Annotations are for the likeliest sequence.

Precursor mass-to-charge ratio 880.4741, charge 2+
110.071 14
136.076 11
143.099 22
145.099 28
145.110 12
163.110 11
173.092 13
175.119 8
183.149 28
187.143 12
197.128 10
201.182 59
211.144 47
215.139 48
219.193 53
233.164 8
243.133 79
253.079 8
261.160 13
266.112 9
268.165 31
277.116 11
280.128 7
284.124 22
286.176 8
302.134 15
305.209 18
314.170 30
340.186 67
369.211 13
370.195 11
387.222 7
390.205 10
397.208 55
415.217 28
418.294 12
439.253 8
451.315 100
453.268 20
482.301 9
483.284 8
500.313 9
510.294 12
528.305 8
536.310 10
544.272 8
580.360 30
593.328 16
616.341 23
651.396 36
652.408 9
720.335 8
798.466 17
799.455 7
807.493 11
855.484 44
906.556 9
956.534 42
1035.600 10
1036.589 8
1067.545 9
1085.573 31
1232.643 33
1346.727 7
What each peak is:
mz,ion
451.315,y1
243.133,b2
397.208,b4-H2O
215.139,a2
855.484,y5
956.534,y6
651.396,y3
1232.643,y8
1085.573,y7
580.360,y2
314.170,b3
415.217,b4
284.124,int EAT-H2O
305.209,cleaved tag
798.466,y4
302.134,int EAT
261.160,int LF
173.092,int AT
510.294,b5-H2O
277.116,int FE
286.176,a3
233.164,int LF-CO
528.305,b5
387.222,a4
Peptide: LEATLFETGFAEK(itraq8)
Match probability: 99%
Mods: an iTRAQ 8-plex tag on K13 | Chemical formula: C74[13C]7H126N17[15N]O25 | Precursor error: -0.6 ppm | Protein: Putative fatty aldehyde dehydrogenase-like (C7M84_006537, A0A423TET4) | Protein's organism: Penaeus vannamei

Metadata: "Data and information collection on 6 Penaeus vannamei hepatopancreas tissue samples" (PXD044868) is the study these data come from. This one is from Penaeus vannamei. Experimental condition: material: hepatopancreas; treatment: white spot syndrome virus infection; time: 12 h post infection. The proteins had been digested by trypsin. These spectra were measured on Q Exactive HF.